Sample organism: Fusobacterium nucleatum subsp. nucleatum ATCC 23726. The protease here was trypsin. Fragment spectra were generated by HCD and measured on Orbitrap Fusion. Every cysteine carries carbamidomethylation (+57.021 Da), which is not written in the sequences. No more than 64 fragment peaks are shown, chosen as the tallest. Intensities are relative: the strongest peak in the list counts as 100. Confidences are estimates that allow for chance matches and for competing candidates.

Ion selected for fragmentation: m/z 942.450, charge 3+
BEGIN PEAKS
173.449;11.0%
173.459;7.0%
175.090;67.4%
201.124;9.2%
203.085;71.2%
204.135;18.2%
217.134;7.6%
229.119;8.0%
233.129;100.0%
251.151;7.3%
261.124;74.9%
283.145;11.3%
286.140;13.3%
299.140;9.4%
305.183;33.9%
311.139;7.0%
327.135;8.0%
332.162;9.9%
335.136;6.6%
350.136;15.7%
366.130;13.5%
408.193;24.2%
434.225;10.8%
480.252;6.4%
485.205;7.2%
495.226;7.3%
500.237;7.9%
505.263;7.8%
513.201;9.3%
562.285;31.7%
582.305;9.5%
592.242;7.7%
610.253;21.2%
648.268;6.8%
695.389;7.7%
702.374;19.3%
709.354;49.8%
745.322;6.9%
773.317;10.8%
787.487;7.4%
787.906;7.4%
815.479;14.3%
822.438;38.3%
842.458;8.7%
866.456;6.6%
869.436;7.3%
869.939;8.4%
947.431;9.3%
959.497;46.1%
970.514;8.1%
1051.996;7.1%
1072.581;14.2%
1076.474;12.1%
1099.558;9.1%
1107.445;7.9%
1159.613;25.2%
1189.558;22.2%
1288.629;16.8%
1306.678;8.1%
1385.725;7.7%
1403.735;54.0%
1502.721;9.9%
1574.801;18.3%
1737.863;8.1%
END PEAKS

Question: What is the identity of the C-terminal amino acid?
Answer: K, that is, lysine.

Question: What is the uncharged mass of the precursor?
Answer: Computed: 2824.328 Da. Method: (m/z − 1.00728) × 3.

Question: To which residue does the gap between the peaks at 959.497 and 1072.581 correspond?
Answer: The observed gap, 113.084, agrees with the residue mass of leucine or isoleucine (L/I), 113.084.

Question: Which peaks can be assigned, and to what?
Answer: 175.090 = a2; 201.124 = int SL; 203.085 = b2; 204.135 = y2; 233.129 = int PY-28; 251.151 = int LH; 261.124 = int PY; 283.145 = int YF-28; 299.140 = int YY-28; 305.183 = y3; 311.139 = int YF; 327.135 = int YY; 332.162 = int PFS; 335.136 = int YGN; 350.136 = int FSD; 366.130 = int SDY; 408.193 = int PYF; 434.225 = y4; 480.252 = y9^2; 495.226 = int PYFS; 505.263 = y5; 513.201 = int YFSD; 562.285 = y6; 582.305 = int PFSLH; 610.253 = int PYFSD; 695.389 = int PFSLHL; 702.374 = y13^2; 709.354 = y7; 773.317 = int PYFSDY; 787.906 = y15^2; 822.438 = y8; 869.436 = y16^2; 869.939 = y16^2+i; 959.497 = y9; 1051.996 = y19^2; 1072.581 = y10; 1159.613 = y11; 1306.678 = y12; 1385.725 = y13-18; 1403.735 = y13; 1574.801 = y15; 1737.863 = y16

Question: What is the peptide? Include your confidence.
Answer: AMLPYFSDYYGNPFSLHLFGAETGK (99%)

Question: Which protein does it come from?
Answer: Cysteine desulfurase (nifS, D5RE20), residues 20 to 44.